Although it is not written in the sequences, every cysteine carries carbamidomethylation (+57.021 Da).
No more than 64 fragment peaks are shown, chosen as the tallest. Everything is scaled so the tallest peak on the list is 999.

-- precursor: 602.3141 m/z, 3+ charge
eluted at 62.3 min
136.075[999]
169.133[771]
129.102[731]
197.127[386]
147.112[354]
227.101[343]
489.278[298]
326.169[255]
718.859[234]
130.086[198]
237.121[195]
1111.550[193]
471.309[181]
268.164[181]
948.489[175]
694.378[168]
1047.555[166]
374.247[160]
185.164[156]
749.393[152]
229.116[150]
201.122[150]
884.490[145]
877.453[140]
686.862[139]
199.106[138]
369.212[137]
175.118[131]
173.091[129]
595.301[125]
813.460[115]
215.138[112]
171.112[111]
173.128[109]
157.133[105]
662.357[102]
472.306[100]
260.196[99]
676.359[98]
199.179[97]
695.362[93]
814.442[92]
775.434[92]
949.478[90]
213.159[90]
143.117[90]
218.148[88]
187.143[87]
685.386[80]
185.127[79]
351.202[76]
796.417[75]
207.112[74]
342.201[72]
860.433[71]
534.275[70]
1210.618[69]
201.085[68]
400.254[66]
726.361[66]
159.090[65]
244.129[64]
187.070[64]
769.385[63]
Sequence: PVATPEVYAQM[+15.9949]IDRAK
Estimated confidence: medium
Not ruled out: PVATPEVYAQM[+15.9949]LDRAK - very low
Measured neutral mass: 1803.920 Da
Marked peaks, taking the likeliest candidate:
147.11,y1
218.15,y2
374.25,y3
489.28,y4
749.39,y6
877.45,y7
948.49,y8
1111.55,y9
1210.62,y10
718.86,y12^2+
769.39,y13^2+
197.13,b2
268.16,b3
369.21,b4
595.30,b6
694.38,b7
129.10,y1-18
130.09,y1-17
201.12,y2-17
860.43,y7-17
884.49,y8-64
1047.56,y9-64
686.86,y12-64^2+
351.20,b4-18
676.36,b7-18
169.13,a2
143.12,internal VA-28
171.11,internal VA
173.09,internal AT
199.11,internal TP
227.10,internal PE
229.12,internal EV
326.17,internal PEV
136.08,immonium Y

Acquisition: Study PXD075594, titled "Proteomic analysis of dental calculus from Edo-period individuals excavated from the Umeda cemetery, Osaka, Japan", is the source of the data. Palaeoproteomic analysis of dental calculus from premodern commoners buried in an urban cemetery, used to identify dietary proteins and assess the accessibility of food items. Calculus from each individual was extracted separately, and EDTA and pellet fractions were analysed by LC-MS/MS alongside bone collagen stable isotope analysis. Calculus (<10 mg) decalcified with EDTA (Tryps-IN protocol); EDTA supernatant and washed pellet fractions digested with trypsin and Lys-C, C18 StageTip cleanup; LC-MS/MS on Orbitrap Q Exactive Plus. Sample details: organism: Homo sapiens; material: dental calculus (archaeological). The protein sample was treated with trypsin for digestion. Fragmentation was carried out by HCD, with Q Exactive Plus as the instrument.